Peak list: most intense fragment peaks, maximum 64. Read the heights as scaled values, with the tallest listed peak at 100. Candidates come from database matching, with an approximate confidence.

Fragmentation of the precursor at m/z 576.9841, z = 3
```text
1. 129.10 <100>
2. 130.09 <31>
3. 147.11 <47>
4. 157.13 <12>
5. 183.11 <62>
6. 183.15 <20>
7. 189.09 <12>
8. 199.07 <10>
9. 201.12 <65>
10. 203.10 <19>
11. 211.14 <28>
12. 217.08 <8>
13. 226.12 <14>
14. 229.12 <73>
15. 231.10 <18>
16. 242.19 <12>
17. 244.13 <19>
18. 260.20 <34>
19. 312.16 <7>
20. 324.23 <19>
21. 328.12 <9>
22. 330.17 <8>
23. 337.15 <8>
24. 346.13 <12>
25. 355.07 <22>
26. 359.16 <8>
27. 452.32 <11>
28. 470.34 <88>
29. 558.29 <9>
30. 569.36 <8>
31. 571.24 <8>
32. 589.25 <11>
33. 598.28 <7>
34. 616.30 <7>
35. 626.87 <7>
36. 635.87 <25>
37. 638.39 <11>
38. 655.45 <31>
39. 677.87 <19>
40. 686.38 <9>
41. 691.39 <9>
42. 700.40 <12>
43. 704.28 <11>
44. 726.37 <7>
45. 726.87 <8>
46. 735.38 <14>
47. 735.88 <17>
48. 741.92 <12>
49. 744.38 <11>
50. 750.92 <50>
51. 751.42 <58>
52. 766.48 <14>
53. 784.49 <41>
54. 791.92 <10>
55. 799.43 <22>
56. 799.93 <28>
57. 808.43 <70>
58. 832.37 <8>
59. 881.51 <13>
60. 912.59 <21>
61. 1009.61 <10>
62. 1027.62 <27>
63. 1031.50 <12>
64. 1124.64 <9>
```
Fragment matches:
y1+ +K 147.11
y2+ +L 260.20
y4+ +PL 470.34
y6+ +GK 655.45
y7+ +E 784.49
y8+ +K 912.59
y9+ +D 1027.62
y11++ +DK 635.87
y12++ +E 700.40
y13++ +T 750.92
y14++ +D 808.43
b2+ +LD 229.12
b3+ +T 330.17
b13++ 735.38
b14++ +L 791.92
y1-H2O+ 129.10
y1-NH3+ 130.09
y2-H2O+ 242.19
y4-H2O+ 452.32
y7-H2O+ 766.48
y9-H2O+ 1009.61
y10-H2O++ 569.36
y11-H2O++ 626.87
y12-H2O++ 691.39
y13-H2O++ 741.92
y14-H2O++ 799.43
b3-H2O+ 312.16
b13-H2O++ 726.37
b13-NH3++ 726.87
a2+ 201.12
internal PL-CO 183.15
internal DT-CO 189.09
internal DT-H2O 199.07
internal TE-CO 203.10
internal PL 211.14
internal DT 217.08
internal TE 231.10
internal DK 244.13
internal PLL 324.23
internal DTE-H2O 328.12
internal DTE 346.13
internal DKD 359.16
b13++ isotope 735.88
y13++ isotope 751.42
y14-H2O++ isotope 799.93
Putative IDs:
1) LDTEDKDKEGKPLLK, very strong, 99%
Error: -0.0 ppm
Matched intensity: 81%
Bonds covered: 11 of 14
Source protein: Elongation factor 2 (LOC127349691, A0A8C4GKB0)
Species: Dicentrarchus labrax
Precursor neutral mass: 1727.930 Da

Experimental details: In terms of species, the sample is from Dicentrarchus labrax. Experimental condition: material: liver; time: 85 days of feeding. Proteins were cut into peptides with trypsin. Acquisition instrument: Q Exactive.